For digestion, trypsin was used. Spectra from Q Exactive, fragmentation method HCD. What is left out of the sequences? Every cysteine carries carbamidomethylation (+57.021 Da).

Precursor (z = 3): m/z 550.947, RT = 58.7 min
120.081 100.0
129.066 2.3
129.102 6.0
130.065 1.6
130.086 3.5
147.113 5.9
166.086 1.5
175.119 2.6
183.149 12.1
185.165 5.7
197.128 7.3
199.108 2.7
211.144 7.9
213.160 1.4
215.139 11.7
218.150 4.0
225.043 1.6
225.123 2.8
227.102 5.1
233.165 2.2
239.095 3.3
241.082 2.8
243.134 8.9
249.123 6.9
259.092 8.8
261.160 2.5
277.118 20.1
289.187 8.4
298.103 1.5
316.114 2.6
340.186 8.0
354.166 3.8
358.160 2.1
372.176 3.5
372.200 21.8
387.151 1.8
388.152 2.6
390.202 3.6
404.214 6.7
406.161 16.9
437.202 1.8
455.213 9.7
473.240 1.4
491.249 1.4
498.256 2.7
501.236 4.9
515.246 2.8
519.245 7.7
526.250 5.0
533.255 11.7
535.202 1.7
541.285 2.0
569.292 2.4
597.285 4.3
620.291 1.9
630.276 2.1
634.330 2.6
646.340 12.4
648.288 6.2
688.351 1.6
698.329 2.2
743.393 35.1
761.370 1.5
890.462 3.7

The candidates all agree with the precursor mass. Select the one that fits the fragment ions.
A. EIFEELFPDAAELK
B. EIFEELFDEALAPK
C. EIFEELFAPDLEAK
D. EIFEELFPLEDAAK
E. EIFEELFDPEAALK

Selected: D, EIFEELFPLEDAAK.

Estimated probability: 0.99
Peak assignments: 120.081 -> F immonium | 129.102 -> y1-H2O | 130.086 -> y1-NH3 | 147.113 -> y1 | 183.149 -> int. PL-CO | 211.144 -> int. PL | 215.139 -> a2 | 218.150 -> y2 | 225.123 -> b2-H2O | 233.165 -> int. IF-CO | 241.082 -> int. EE-H2O | 243.134 -> b2 | 249.123 -> int. FE-CO | 259.092 -> int. EE | 261.160 -> int. IF | 277.118 -> int. FE | 289.187 -> y3 | 298.103 -> int. EDA-H2O | 316.114 -> int. EDA | 340.186 -> int. PLE | 354.166 -> int. EEL-H2O | 358.160 -> int. LED | 372.176 -> int. EEL | 372.200 -> y7(2+) | 387.151 -> int. EDAA | 388.152 -> int. FEE-H2O | 390.202 -> b3 | 404.214 -> y4 | 406.161 -> int. FEE | 455.213 -> int. PLED | 491.249 -> a4 | 501.236 -> b4-H2O | 515.246 -> y5-H2O | 519.245 -> b4 | 526.250 -> int. PLEDA | 533.255 -> y5 | 597.285 -> int. PLEDAA | 620.291 -> a5 | 630.276 -> b5-H2O | 646.340 -> y6 | 648.288 -> b5 | 743.393 -> y7 | 761.370 -> b6 | 890.462 -> y8